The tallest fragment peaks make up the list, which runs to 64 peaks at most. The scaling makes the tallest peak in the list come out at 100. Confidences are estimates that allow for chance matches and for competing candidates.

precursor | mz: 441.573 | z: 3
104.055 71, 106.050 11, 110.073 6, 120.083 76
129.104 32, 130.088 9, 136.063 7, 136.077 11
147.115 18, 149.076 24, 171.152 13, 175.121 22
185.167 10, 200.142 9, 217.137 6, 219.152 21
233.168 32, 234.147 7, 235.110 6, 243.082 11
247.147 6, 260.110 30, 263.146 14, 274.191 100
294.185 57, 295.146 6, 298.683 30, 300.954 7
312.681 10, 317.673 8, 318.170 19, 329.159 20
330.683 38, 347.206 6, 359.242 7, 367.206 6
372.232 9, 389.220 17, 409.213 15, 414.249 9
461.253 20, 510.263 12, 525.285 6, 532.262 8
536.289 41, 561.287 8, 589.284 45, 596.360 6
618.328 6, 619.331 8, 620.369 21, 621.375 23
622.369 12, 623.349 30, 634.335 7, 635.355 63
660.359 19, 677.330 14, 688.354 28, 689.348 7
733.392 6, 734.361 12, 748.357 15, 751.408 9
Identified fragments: 175.121 -> y1+ +R | 274.191 -> y2+ +V | 389.220 -> y3+ +D | 536.289 -> y4+ +F | 635.355 -> y5+ +V | 532.262 -> b4+ | 589.284 -> b5+ +G | 295.146 -> b5++ | 688.354 -> b6+ +V | 618.328 -> y5-NH3+ | 525.285 -> b5-CH4SO+ | 561.287 -> a5+ | 660.359 -> a6+ | 104.055 -> imm. M | 120.083 -> imm. F
Best match: LRDM(+15.99)GVVFDVR
Conf.: 0.99
Molecular formula: C57H95N17O17S
Monoisotopic mass: 1321.6813 Da
Intensity explained: 42%
Bond coverage: 7 of 10
Protein: PTS system mannose-specific EIIAB component (C122C_1463, A0ABP2B7J4)
Taxon: Leuconostoc gasicomitatum
Observed mass: 1321.697 Da
Order not shown by the fragments: L1-M4

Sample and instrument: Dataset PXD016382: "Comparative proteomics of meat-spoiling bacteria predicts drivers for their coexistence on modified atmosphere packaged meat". Recorded for this sample: material: bacterial cells; medium: meat simulation medium; time: exponential growth phase. The digestion used trypsin. These are HCD spectra acquired on Q Exactive HF-X.